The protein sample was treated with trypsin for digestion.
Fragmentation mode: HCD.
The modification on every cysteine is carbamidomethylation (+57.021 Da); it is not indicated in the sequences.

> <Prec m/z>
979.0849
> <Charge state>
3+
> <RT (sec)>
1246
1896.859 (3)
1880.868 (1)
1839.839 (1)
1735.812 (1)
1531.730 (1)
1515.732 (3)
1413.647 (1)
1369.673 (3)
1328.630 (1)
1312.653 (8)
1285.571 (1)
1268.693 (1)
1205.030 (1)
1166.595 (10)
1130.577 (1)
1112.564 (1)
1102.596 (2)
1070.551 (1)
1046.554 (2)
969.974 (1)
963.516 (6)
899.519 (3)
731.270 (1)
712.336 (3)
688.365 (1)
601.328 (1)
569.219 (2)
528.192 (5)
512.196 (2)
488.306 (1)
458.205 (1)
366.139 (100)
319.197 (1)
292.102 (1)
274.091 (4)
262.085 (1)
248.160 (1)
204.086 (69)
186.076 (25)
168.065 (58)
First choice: NM(+15.99)TLLVEK, glycosylated (about 1972 Da of glycan, composition uncertain) (90%)
Fragment ions:
y4: 488.306
b2: 262.085
b6: 688.365
b4-H2O: 458.205
ox HexNAc-2H2O: 168.065
ox HexNAc-H2O: 186.076
ox HexNAc: 204.086
ox HexHexNAc: 366.139
ox HexHexNAcFuc: 512.196
ox Hex2HexNAc: 528.192
Y0: 963.516
Y1: 1166.595
Y1+Fuc: 1312.653
Y2: 1369.673
Y2+Fuc: 1515.732
Y3: 1531.730